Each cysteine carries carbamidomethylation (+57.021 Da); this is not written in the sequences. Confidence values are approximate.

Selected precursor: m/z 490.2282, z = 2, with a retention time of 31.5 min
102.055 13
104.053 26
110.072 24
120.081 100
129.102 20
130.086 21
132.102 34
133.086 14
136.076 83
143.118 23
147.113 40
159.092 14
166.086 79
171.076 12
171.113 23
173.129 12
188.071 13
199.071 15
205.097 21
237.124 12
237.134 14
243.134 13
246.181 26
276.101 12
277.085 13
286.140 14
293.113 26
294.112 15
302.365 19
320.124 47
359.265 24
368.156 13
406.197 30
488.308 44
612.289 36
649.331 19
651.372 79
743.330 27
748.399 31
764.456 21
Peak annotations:
y1 166.086
y2 237.124
b2 237.134
b5 612.289
b6 743.330
immonium M 104.053
immonium H 110.072
immonium F 120.081
Call: VHNFNMAF
Assignment confidence: 0.95
Molecular formula: C45H62N12O11S
Calculated mass: 978.4382 Da
Observed mass: 978.442 Da
Residues whose order the peaks leave open: V1-H2, N3-N5

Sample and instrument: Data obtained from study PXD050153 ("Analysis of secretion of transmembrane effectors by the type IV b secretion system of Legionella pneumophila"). Source organism: Legionella pneumophila. Proteolytic enzyme: trypsin. Instrument = Q Exactive; fragmentation = HCD.